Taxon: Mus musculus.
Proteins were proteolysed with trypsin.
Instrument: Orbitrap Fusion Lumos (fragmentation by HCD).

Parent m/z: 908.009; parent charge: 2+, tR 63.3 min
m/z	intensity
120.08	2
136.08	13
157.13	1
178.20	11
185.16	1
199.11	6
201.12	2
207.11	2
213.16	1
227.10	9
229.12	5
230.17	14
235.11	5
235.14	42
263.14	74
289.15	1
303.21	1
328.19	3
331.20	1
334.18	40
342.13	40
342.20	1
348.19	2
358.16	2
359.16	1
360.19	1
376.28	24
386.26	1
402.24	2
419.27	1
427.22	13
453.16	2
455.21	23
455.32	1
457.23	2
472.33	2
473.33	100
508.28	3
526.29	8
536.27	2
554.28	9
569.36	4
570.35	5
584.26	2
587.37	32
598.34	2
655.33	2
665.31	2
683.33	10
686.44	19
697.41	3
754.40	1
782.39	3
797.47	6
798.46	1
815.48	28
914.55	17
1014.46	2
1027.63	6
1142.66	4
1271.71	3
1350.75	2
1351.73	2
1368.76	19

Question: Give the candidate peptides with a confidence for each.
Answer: VYALPEDLVEVNPK[TMT6plex] (confidence 99%)

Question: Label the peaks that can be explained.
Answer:
mz,ion
376.28,y_1
473.33,y_2
587.37,y_3
686.44,y_4
815.48,y_5
914.55,y_6
1027.63,y_7
1142.66,y_8
1271.71,y_9
1368.76,y_10
263.14,b_2
334.18,b_3
455.32,y_2-H2O
569.36,y_3-H2O
570.35,y_3-NH3
797.47,y_5-H2O
798.46,y_5-NH3
1350.75,y_10-H2O
1351.73,y_10-NH3
235.14,a_2
185.16,internal-LV-CO
199.11,internal-PE-CO
201.12,internal-DL-CO
207.11,internal-YA-CO
213.16,internal-LV
227.10,internal-PE
229.12,internal-DL
235.11,internal-YA
328.19,internal-DLV
342.13,internal-PED
342.20,internal-LVE
348.19,internal-YAL
358.16,internal-EDL
455.21,internal-LPED
457.23,internal-EDLV
554.28,internal-PEDLV
683.33,internal-PEDLVE
136.08,imm. Y
230.17,tag ion